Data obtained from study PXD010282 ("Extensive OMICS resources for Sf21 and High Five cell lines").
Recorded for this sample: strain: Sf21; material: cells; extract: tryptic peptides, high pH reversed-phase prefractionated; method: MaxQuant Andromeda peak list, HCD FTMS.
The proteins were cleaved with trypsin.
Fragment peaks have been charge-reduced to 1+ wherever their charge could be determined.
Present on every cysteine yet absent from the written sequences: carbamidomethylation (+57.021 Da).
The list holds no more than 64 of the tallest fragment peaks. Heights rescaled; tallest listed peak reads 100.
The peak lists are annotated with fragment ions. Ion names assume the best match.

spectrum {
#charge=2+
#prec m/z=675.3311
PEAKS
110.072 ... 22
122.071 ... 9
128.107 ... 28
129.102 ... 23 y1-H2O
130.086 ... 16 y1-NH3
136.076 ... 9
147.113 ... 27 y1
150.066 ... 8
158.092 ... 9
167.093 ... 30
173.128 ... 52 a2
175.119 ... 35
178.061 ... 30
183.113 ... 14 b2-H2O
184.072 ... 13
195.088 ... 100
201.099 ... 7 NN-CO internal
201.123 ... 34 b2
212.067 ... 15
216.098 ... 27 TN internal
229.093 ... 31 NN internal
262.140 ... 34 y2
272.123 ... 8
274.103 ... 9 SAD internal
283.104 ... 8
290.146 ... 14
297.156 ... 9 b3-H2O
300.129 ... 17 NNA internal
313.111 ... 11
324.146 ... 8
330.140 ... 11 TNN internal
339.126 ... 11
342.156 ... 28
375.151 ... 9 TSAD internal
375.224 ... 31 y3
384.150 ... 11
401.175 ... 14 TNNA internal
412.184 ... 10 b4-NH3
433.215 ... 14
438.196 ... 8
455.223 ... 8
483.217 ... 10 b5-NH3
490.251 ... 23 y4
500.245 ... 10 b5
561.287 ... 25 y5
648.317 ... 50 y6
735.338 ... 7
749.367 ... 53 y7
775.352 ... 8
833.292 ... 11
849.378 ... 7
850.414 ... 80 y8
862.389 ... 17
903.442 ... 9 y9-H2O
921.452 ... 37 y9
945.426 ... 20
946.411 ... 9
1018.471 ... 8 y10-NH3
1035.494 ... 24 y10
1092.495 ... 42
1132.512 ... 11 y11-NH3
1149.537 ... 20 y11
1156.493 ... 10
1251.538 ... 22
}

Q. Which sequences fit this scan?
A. VTNNATTSADLDK
Posterior probability: 99%

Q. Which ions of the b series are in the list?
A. b2 and b5.